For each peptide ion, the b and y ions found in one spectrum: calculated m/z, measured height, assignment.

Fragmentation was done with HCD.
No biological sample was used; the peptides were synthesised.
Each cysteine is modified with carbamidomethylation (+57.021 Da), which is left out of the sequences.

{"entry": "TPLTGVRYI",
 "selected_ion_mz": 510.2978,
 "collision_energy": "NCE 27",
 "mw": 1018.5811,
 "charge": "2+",
 "masses": [132.102, 199.108, 295.165, 312.192, 363.219, 411.248, 413.239, 444.751, 451.266, 459.774, 470.261, 550.335, 607.356, 708.404, 821.488, 918.541],
 "heights": [60, 240, 20, 190, 20, 40, 90, 30, 120, 689, 20, 40, 500, 999, 639, 80],
 "assignment": ["y1", "b2", "y2", "b3", "b7++", "y7++", "b4", "b8++", "y3", "y8++", "b5", "y4", "y5", "y6", "y7", "y8"]}

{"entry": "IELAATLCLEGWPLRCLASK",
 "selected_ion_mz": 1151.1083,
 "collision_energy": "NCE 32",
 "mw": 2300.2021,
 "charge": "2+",
 "masses": [147.113, 234.145, 243.134, 305.182, 356.218, 427.255, 498.292, 599.340, 734.398, 902.466, 937.984, 944.535, 973.503, 1030.045, 1094.566, 1130.614, 1187.635, 1316.678, 1429.762, 1589.793, 1702.877, 1803.924, 1874.962],
 "heights": [100, 230, 380, 150, 270, 200, 120, 170, 150, 250, 220, 999, 200, 380, 250, 220, 659, 500, 370, 679, 320, 400, 240],
 "assignment": ["y1", "y2", "b2", "y3", "b3", "b4", "b5", "b6", "y6", "y15++", "y16++", "y8", "y17++", "y18++", "y19++", "y9", "y10", "y11", "y12", "y13", "y14", "y15", "y16"]}

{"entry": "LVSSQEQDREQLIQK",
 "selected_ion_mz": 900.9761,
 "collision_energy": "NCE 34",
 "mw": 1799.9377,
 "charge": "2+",
 "masses": [147.113, 213.160, 275.171, 300.192, 387.224, 388.255, 501.340, 515.282, 586.781, 629.398, 644.325, 650.810, 707.352, 751.384, 772.384, 794.900, 844.434, 887.411, 914.542, 1029.569, 1043.512, 1157.627, 1172.554, 1286.670, 1300.613, 1413.697, 1414.729, 1501.760, 1526.781, 1588.792, 1654.839],
 "heights": [454, 999, 620, 257, 15, 348, 136, 45, 91, 30, 61, 182, 61, 45, 15, 166, 30, 45, 303, 151, 106, 212, 197, 424, 424, 515, 545, 121, 272, 363, 61],
 "assignment": ["y1", "b2", "y2", "b3", "b4", "y3", "y4", "b5", "b10++", "y5", "b6", "b11++", "b12++", "y12++", "b7", "y13++", "y14++", "b8", "y7", "y8", "b9", "y9", "b10", "y10", "b11", "b12", "y11", "y12", "b13", "y13", "b14"]}

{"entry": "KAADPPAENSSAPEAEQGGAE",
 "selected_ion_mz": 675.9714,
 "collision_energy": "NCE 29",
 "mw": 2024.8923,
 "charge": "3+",
 "masses": [148.060, 200.139, 219.098, 271.176, 276.119, 290.658, 326.177, 333.140, 386.203, 390.698, 447.719, 461.199, 483.256, 491.235, 534.751, 570.270, 580.309, 590.242, 618.796, 651.346, 661.279, 683.318, 718.836, 780.389, 783.358, 875.898, 887.374, 894.432, 904.408, 939.927, 958.411, 981.464, 1068.496, 1139.533, 1365.628],
 "heights": [999, 20, 400, 30, 100, 30, 30, 110, 490, 80, 190, 150, 80, 250, 100, 210, 40, 20, 40, 170, 50, 80, 110, 330, 80, 70, 619, 120, 100, 70, 60, 60, 60, 360, 20],
 "assignment": ["y1", "b2", "y2", "b3", "y3", "b6++", "b7++", "y4", "b4", "b8++", "b9++", "y5", "b5", "b10++", "b11++", "b12++", "b6", "y6", "b13++", "b7", "y7", "b14++", "b15++", "b8", "b16++", "b18++", "y9", "b9", "b19++", "b20++", "y10", "b10", "b11", "b12", "b14"]}

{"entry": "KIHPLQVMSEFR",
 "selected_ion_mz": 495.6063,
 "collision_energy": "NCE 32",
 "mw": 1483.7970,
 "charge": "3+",
 "masses": [175.119, 242.186, 295.195, 322.187, 335.155, 359.224, 379.245, 408.758, 451.230, 476.298, 538.262, 553.787, 589.382, 669.302, 717.441, 768.371, 816.509, 896.429, 1009.514, 1106.566],
 "heights": [140, 10, 80, 480, 30, 300, 320, 80, 110, 30, 999, 40, 210, 969, 290, 539, 160, 270, 40, 40],
 "assignment": ["y1", "b2", "b5++", "y2", "y5++", "b6++", "b3", "b7++", "y3", "b4", "y4", "y9++", "b5", "y5", "b6", "y6", "b7", "y7", "y8", "y9"]}

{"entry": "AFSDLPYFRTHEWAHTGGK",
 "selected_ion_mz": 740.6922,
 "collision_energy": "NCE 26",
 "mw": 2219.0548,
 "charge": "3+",
 "masses": [147.113, 204.134, 219.113, 261.156, 306.145, 362.203, 421.172, 499.262, 534.256, 570.299, 640.318, 668.328, 713.852, 732.849, 756.379, 795.384, 843.910, 885.421, 900.452, 957.966, 980.460, 1001.482],
 "heights": [40, 10, 200, 40, 30, 40, 110, 20, 50, 20, 30, 80, 20, 30, 40, 30, 999, 50, 220, 120, 10, 629],
 "assignment": ["y1", "y2", "b2", "y3", "b3", "y4", "b4", "y5", "b5", "y6", "y11++", "b11++", "y12++", "b12++", "y7", "y13++", "y14++", "y8", "y15++", "y16++", "b16++", "y17++"]}

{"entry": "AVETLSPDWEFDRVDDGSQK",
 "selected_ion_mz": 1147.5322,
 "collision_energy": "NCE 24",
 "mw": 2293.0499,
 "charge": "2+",
 "masses": [171.113, 275.171, 401.203, 419.225, 514.287, 534.252, 601.319, 813.399, 847.376, 890.892, 904.448, 947.434, 997.958, 1062.479, 1166.544, 1390.616, 1481.666, 1693.745, 1760.813, 1780.777, 1875.840, 1893.861],
 "heights": [80, 80, 160, 999, 180, 509, 340, 200, 360, 460, 350, 130, 380, 340, 160, 150, 539, 569, 240, 300, 509, 80],
 "assignment": ["b2", "y2", "b4", "y4", "b5", "y5", "b6", "b8", "y14++", "y15++", "y8", "y16++", "y17++", "y18++", "y10", "b12", "y12", "y14", "b15", "y15", "b16", "y16"]}

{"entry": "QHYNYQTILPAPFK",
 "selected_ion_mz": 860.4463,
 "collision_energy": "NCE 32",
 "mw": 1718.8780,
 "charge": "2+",
 "masses": [147.113, 266.125, 294.181, 391.234, 429.188, 462.271, 543.231, 559.324, 672.408, 706.294, 785.492, 796.417, 834.353, 886.540, 935.401, 1048.485, 1161.569, 1177.662, 1291.704, 1454.768],
 "heights": [140, 200, 160, 999, 150, 150, 10, 789, 250, 60, 50, 40, 40, 100, 40, 50, 50, 100, 140, 170],
 "assignment": ["y1", "b2", "y2", "y3", "b3", "y4", "b4", "y5", "y6", "b5", "y7", "y13++", "b6", "y8", "b7", "b8", "b9", "y10", "y11", "y12"]}

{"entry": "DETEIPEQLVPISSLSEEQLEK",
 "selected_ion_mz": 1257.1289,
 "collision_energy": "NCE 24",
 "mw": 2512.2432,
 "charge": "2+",
 "masses": [245.077, 346.124, 389.239, 475.167, 517.298, 588.251, 646.341, 685.304, 775.383, 862.415, 942.405, 963.507, 975.499, 1020.049, 1055.489, 1062.531, 1135.094, 1149.563, 1154.558, 1359.700, 1458.769, 1571.853, 1926.007],
 "heights": [14, 29, 29, 333, 14, 290, 29, 14, 14, 58, 72, 550, 29, 72, 145, 29, 14, 72, 420, 999, 130, 58, 232],
 "assignment": ["b2", "b3", "y3", "b4", "y4", "b5", "y5", "b6", "y6", "y7", "b8", "y17++", "y8", "y18++", "b9", "y9", "y20++", "y10", "b10", "y12", "y13", "y14", "y17"]}